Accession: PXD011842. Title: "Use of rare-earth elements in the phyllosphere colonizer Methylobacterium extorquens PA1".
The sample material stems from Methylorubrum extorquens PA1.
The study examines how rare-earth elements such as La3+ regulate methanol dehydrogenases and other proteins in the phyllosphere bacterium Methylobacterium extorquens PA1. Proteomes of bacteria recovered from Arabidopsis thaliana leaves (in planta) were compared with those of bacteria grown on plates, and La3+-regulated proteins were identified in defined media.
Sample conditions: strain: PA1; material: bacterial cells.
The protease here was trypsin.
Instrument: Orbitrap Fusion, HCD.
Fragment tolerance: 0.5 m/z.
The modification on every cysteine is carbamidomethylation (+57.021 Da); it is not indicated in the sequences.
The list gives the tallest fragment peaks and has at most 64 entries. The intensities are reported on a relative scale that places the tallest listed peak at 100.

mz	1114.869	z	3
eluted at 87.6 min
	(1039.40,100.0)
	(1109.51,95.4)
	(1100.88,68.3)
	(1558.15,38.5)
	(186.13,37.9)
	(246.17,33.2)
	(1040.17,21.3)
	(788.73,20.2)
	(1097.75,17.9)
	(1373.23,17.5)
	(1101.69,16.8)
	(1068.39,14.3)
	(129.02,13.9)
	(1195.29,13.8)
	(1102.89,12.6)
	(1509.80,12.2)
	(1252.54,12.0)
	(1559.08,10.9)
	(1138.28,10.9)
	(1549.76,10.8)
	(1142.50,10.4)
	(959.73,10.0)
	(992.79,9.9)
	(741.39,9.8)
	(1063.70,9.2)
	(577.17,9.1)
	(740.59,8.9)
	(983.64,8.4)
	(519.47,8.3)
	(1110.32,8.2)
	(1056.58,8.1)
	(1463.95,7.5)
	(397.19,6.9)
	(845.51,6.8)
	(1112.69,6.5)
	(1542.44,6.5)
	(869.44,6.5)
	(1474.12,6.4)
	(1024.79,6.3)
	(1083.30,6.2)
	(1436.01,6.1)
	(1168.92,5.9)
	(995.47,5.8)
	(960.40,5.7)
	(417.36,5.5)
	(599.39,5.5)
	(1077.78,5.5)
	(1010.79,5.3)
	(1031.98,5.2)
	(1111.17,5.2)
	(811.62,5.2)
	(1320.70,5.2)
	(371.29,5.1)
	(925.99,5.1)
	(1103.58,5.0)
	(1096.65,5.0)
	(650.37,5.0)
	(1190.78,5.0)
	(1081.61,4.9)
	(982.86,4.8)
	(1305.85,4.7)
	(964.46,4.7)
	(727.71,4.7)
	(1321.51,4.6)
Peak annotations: -
Proposed sequence: no confident match
Precursor neutral mass: 3341.585 Da